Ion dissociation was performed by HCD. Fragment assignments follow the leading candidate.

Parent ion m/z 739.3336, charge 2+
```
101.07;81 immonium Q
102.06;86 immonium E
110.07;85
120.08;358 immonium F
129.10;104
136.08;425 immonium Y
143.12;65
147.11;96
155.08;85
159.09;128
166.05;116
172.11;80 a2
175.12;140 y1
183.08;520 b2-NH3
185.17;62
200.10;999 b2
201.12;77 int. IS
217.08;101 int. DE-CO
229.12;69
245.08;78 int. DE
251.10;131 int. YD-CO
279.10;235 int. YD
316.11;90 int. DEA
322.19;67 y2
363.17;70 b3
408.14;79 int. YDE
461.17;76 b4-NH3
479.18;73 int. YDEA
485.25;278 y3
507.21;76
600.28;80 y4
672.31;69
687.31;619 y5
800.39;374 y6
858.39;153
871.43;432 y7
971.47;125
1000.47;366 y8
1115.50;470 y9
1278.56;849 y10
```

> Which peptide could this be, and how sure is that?
#1 AQYDEAISDYFR | 99%

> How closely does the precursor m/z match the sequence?
The error is +0.4 ppm, given a calculated m/z of 739.3333.

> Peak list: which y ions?
y1, y2, y3, y4, y5, y6, y7, y8, y9 and y10.

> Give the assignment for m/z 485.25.
The peak at m/z 485.25 is the ion y3, which here means the last 3 residues (YFR), charge 1+.